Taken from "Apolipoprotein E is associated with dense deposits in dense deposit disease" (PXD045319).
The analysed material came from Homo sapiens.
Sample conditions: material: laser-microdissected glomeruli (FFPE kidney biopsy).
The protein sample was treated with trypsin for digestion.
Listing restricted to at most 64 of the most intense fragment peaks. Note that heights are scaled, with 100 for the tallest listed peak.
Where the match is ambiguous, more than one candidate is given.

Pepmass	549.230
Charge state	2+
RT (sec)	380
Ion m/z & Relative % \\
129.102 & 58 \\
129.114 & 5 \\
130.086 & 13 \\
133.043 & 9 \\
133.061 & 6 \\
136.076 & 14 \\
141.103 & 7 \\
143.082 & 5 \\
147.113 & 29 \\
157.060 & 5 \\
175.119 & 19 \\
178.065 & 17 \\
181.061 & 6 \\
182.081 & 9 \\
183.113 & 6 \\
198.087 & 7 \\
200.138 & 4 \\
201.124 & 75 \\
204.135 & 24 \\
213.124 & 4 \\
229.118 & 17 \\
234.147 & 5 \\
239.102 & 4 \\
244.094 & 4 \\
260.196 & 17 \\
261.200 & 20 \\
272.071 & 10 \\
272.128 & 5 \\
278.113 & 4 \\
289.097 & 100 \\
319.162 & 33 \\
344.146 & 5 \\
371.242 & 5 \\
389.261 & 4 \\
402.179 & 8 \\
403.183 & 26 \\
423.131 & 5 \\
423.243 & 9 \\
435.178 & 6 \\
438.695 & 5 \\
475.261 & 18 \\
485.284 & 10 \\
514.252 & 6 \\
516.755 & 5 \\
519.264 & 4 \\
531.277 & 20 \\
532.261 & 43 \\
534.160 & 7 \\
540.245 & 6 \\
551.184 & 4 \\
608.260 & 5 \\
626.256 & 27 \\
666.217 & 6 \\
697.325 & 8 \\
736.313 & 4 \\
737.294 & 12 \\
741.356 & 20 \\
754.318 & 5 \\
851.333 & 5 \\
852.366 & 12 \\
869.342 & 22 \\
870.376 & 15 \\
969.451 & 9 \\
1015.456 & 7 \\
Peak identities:
ion	m/z
y1	147.113
y2	204.135
y3	319.162
y4	475.261
y5	626.256
y6	754.318
y7	869.342
y7++	435.178
b2	229.118
b3	344.146
y1-H2O	129.102
y1-NH3	130.086
y6-H2O	736.313
y6-NH3	737.294
y7-H2O	851.333
a2	201.124
internal C(+47.98)RD	423.131
imm R	129.114
Possible peptides:
1) DLDQC(+47.98)RDGK 90%
Molecular formula: C40H68N14O20S; Explained intensity: 41%; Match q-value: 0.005; Taxon: Homo sapiens; Neutral mass: 1096.445 Da; Order not shown by the fragments: D1-L2